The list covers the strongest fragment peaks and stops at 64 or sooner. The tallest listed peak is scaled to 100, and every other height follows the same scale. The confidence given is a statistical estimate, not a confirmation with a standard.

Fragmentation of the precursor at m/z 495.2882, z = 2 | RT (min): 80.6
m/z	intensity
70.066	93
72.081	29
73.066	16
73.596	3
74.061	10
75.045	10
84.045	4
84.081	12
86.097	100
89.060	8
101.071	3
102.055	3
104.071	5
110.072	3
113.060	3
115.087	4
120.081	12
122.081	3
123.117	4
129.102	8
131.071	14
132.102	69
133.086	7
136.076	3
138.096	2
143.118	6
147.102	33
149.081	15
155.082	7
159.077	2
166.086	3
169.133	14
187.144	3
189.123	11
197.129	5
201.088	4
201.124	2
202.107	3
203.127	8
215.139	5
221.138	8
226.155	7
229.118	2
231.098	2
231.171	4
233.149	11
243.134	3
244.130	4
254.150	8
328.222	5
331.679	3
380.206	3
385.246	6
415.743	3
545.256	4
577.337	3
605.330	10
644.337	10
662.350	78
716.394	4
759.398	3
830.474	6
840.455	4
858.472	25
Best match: KDTFLGPVL (98%)
Modifications: none | Chemical formula: C47H76N10O13 | Theoretical neutral mass: 988.5593 Da | Precursor error: +2.5 ppm | Intensity explained: 68% | Cleavages seen: 5 of 8 | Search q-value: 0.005 | Residues the ladder does not order: K1-D2, T3-L5
Matched peaks:
70.066	93	P immonium
72.081	29	V immonium
73.066	16	unassigned
73.596	3	unassigned
74.061	10	T immonium
75.045	10	unassigned
84.045	4	unassigned
84.081	12	K-NH3 immonium
86.097	100	L/I immonium
89.060	8	unassigned
101.071	3	unassigned
102.055	3	unassigned
104.071	5	unassigned
110.072	3	unassigned
113.060	3	unassigned
115.087	4	unassigned
120.081	12	F immonium
122.081	3	unassigned
123.117	4	unassigned
129.102	8	unassigned
131.071	14	unassigned
132.102	69	y(1)
133.086	7	unassigned
136.076	3	unassigned
138.096	2	unassigned
143.118	6	unassigned
147.102	33	unassigned
149.081	15	unassigned
155.082	7	internal GP
159.077	2	unassigned
166.086	3	unassigned
169.133	14	internal PV-CO
187.144	3	unassigned
189.123	11	unassigned
197.129	5	internal PV
201.088	4	unassigned
201.124	2	unassigned
202.107	3	unassigned
203.127	8	unassigned
215.139	5	unassigned
221.138	8	unassigned
226.155	7	unassigned
229.118	2	unassigned
231.098	2	unassigned
231.171	4	y(2)
233.149	11	unassigned
243.134	3	unassigned
244.130	4	b(2)
254.150	8	internal GPV
328.222	5	y(3)
331.679	3	b(6)²⁺
380.206	3	b(7)²⁺
385.246	6	y(4)
415.743	3	unassigned
545.256	4	unassigned
577.337	3	a(5)
605.330	10	b(5)
644.337	10	b(6)-H2O
662.350	78	b(6)
716.394	4	unassigned
759.398	3	b(7)
830.474	6	a(8)
840.455	4	b(8)-H2O
858.472	25	b(8)

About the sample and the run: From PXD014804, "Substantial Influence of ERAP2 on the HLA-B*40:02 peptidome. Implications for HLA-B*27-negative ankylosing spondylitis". The sample is from Homo sapiens. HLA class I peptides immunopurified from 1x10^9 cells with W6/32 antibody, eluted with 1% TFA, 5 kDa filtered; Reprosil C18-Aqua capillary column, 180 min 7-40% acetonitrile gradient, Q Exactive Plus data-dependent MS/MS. Conditions of this sample: strain: HMy2.C1R transfected with HLA-B*40:02; material: B lymphoblastoid cells; extract: HLA class I-bound peptides (W6/32 immunoaffinity, acid elution). Enzyme: none (no digestion step). Spectra were acquired by HCD fragmentation.